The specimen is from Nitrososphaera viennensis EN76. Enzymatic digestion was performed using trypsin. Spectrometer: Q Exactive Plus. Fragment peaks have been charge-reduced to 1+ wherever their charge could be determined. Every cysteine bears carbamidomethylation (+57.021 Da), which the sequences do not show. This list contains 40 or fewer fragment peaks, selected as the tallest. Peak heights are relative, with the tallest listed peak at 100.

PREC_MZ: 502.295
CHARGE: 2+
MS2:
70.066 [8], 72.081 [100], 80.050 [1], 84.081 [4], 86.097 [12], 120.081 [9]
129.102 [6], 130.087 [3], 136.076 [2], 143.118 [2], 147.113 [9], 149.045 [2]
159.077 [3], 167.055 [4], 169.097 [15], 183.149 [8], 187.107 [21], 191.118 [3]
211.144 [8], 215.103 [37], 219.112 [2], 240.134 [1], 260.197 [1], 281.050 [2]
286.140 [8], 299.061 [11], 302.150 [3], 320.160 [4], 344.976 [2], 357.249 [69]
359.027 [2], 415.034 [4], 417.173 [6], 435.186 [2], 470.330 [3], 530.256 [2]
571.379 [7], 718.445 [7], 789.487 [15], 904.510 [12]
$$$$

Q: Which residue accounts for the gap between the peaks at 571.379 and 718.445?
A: The step is 147.066; phenylalanine (F) has residue mass 147.068 and matches it.

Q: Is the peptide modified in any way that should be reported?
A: No modifications to list.

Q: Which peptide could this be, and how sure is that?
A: VDAFTIPIK
P(correct): 0.99

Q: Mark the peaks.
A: {"imm V": 72.08, "y3": 357.25, "b2": 215.10, "a2": 187.11, "y7": 789.49, "y8": 904.51, "imm L/I": 86.10, "y1": 147.11, "imm F": 120.08, "b3": 286.14, "internal IP-28": 183.15, "imm P": 70.07, "internal IP": 211.14, "y5": 571.38, "y6": 718.45, "y1-18": 129.10, "internal AFT": 320.16, "imm K-17": 84.08, "internal AFT-18": 302.15, "internal AF-28": 191.12, "y4": 470.33, "y1-17": 130.09, "internal AF": 219.11, "internal DAFT": 435.19, "y2": 260.20}

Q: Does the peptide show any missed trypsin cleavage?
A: Missed cleavages: none.

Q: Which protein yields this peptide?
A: Flagellin (flaB3, A0A060HNS8), residues 85 to 93.

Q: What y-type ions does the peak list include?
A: y1, y2, y3, y4, y5, y6, y7 and y8.